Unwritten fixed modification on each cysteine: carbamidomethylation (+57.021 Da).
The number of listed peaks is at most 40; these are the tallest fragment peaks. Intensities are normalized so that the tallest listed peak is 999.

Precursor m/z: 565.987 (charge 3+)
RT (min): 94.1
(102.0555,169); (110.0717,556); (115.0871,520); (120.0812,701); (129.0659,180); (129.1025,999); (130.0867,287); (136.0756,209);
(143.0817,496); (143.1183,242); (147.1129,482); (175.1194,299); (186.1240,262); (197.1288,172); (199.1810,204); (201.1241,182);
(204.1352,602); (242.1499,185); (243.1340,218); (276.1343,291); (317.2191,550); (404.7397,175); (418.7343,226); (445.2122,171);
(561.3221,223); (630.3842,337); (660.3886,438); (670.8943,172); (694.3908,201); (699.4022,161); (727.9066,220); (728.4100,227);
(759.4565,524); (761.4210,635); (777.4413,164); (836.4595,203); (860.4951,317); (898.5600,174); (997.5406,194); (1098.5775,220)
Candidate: AAVDKLTHVMALELGK (99%)
Chemical formula: C75H130N20O22S; Calculated monoisotopic mass: 1694.9389 Da; Intensity explained: 64%; Backbone bonds with an ion: 9 of 15; From protein: Ketoreductase domain-containing protein (DPMN_032497, A0A9D4M4T5); Position in protein: 155-170; Precursor neutral mass: 1694.939 Da; Order taken from the database: D4-T7, A11-E13
What each peak is:
y1-H2O 129.10
y7 761.42
y2 204.14
imm. H 110.07
y3 317.22
a2 115.09
b2 143.08
y1 147.11
y6 630.38
y8 860.50
y1-NH3 130.09
y2-H2O 186.12
y13²⁺ 13C 728.41
b8²⁺ 418.73
y13²⁺ 727.91
internal-LE 243.13
b8 836.46
y9 997.54
b3 242.15
internal-MALE 445.21
imm. E 102.06
y14²⁺ 777.44
b7 699.40

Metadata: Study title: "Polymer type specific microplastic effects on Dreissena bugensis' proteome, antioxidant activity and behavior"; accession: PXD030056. Species of origin: Dreissena rostriformis bugensis. Conditions of this sample: material: digestive gland. Digestion enzyme: trypsin. The instrument used was Q Exactive HF-X.